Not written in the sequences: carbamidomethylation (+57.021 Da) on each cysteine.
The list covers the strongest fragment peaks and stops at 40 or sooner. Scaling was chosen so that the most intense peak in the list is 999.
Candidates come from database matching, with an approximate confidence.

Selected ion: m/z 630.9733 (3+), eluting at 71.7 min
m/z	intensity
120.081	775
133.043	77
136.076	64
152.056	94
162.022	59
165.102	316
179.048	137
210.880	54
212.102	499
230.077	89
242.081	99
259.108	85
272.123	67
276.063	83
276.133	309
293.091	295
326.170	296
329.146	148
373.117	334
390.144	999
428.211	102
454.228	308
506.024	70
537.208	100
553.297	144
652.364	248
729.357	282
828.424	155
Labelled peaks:
179.048  y1+ +C
293.091  y2+ +N
390.144  y3+ +P
537.208  y4+ +F
276.133  b2+ +FQ
729.357  b6+
828.424  b7+ +V
276.063  y2-NH3+
373.117  y3-NH3+
259.108  b2-NH3+
212.102  internal PN
230.077  internal DN
326.170  internal PLD
329.146  internal VDN
428.211  internal VVDN
454.228  internal QPLD
553.297  internal PLDQV
652.364  internal PLDQVV
120.081  Imm-F
133.043  Imm-C(cam)
Proposed sequence: FQPLDQVVVDNVFPNC (prob. 90%)
Modified residues: only the fixed ones; Elemental formula: C85H127N21O26S; Intensity explained: 87%; Cleavages seen: 7 of 15; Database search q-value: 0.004; Source protein: Ribonuclease H2 subunit B (RNASEH2B, Q5TBB1); Position in protein: 110-125; Species: Homo sapiens; Neutral mass: 1889.898 Da; Cleavage: one end was not made by the enzyme; Residues the ladder does not order: F1-Q2, P3-Q6, V8-V12

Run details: Sample from Homo sapiens. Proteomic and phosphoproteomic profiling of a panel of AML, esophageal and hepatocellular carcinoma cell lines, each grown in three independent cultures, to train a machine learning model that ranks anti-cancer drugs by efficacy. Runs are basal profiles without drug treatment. Recorded for this sample: material: cancer cell line. Proteins were digested with trypsin. Analysis was carried out on Q Exactive Plus.